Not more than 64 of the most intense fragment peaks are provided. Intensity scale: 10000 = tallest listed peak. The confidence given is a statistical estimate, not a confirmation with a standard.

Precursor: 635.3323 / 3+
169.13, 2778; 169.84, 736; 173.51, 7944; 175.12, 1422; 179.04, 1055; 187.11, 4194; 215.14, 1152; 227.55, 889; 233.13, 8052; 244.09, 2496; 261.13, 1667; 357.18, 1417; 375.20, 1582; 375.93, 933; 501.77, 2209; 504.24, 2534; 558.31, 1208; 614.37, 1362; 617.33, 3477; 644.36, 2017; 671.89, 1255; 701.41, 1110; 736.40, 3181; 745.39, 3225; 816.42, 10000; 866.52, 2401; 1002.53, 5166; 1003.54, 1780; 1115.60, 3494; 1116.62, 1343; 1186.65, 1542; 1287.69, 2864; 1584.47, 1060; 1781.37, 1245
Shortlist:
1. M[Oxidation]INELTALK[Carboxymethyl]AQLEAER (prob. 75%)
2. other (prob. 25%)
Neutral mass: 1902.975 Da
Fragment annotation:
- y1, 175.12
- y3, 375.20
- y4, 504.24
- y5, 617.33
- y6, 745.39
- y7, 816.42
- y8, 1002.53
- y8(2+), 501.77
- y9, 1115.60
- y9(2+), 558.31
- y10, 1186.65
- y11, 1287.69
- y11(2+), 644.36
- b2, 261.13
- a2, 233.13
- int. LT, 215.14
- int. NE, 244.09
- int. INE, 357.18

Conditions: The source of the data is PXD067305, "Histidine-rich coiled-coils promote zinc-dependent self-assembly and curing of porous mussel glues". Species sampled: Mytilus edulis. Gel bands reduced with DTT, alkylated with iodoacetic acid, trypsin digested; nano-LC on Acclaim PepMap C18, 3 h 2-35% acetonitrile gradient; Orbitrap Fusion, MS1 120,000 resolution, HCD MS2 at top speed. Proteins were subjected to digestion with trypsin. Instrument: Orbitrap Fusion.